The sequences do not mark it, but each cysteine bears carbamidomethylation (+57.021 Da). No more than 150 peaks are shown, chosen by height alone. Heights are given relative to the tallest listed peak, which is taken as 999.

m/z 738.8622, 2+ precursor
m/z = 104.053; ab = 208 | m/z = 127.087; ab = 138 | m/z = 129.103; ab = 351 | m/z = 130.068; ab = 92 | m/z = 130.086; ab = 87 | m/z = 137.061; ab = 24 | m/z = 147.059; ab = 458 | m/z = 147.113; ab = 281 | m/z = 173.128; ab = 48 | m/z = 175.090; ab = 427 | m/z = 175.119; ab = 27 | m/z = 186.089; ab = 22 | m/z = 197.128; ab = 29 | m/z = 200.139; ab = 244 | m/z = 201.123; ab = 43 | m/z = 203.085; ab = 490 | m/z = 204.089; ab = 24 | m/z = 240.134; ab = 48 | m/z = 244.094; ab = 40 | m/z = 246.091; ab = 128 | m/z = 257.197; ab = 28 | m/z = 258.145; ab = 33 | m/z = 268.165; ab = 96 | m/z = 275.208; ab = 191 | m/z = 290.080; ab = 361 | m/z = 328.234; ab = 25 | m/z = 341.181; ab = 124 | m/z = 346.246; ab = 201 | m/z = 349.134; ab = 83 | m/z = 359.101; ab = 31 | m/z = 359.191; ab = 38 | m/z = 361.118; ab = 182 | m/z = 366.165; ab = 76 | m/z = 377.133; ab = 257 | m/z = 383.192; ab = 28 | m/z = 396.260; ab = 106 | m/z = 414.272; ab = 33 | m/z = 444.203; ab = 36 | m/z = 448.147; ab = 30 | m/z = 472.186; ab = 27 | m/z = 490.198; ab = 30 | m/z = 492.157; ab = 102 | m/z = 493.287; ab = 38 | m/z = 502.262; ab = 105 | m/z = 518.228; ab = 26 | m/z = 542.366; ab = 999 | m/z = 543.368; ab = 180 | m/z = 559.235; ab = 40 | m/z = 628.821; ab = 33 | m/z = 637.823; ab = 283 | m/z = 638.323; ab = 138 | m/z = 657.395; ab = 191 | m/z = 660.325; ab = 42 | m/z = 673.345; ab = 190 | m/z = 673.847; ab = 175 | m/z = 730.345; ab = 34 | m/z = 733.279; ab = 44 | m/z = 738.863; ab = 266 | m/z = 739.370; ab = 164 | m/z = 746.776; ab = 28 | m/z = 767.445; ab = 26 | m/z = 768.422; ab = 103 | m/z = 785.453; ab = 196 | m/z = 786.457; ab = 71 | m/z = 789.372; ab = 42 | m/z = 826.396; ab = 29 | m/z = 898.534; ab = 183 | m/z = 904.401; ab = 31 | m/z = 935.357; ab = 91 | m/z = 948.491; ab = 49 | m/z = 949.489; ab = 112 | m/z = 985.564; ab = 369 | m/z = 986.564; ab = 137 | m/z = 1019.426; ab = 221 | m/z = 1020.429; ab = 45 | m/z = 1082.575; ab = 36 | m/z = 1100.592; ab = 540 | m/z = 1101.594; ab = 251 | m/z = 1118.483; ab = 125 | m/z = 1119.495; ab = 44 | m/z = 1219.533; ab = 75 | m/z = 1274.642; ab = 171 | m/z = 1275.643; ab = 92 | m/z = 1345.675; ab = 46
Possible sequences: not identified

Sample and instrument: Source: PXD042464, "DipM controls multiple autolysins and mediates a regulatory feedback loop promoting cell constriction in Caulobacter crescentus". The sample material stems from Caulobacter vibrioides. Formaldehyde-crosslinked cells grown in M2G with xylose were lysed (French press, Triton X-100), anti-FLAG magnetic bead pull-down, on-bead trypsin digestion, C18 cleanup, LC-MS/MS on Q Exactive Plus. Sample details: strain: NA1000 derivative; material: cells; extract: anti-FLAG co-immunoprecipitation after formaldehyde crosslinking. Digested with trypsin. Precursors were fragmented using HCD; instrument: Q Exactive Plus.